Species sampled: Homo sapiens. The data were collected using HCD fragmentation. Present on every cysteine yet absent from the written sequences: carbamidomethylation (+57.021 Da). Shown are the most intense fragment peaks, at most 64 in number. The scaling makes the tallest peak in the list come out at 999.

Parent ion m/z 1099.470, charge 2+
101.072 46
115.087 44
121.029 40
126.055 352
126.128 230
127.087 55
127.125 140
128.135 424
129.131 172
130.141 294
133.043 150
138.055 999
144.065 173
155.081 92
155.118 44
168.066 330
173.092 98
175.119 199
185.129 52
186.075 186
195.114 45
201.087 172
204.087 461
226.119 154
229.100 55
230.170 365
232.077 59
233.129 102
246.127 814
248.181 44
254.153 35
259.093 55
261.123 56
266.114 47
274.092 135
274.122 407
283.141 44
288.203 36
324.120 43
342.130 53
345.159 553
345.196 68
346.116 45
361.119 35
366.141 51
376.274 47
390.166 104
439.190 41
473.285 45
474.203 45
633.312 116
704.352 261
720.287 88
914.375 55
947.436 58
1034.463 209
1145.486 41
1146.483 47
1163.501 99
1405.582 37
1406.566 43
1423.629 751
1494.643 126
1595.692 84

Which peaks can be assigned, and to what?
101.07 immonium Q | 133.04 a1 | 175.12 y1 | 246.13 a2 | 274.12 b2 | 288.20 y2 | 345.16 b3 | 346.12 internal CGQ | 361.12 internal EAC | 390.17 internal PYE | 473.29 y4 | 474.20 b4 | 633.31 y5 | 704.35 y6 | 720.29 internal PYESNE | 947.44 y8 | 1034.46 y9 | 1145.49 y10-H2O | 1146.48 b10-H2O | 1163.50 y10 | 1423.63 y12 | 1595.69 y14

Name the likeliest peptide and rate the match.
CLAEETAPYESNEACGQLR, 0.90

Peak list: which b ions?
b2, b3 and b4.

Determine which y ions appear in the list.
y1, y2, y4, y5, y6, y8, y9, y10, y12 and y14.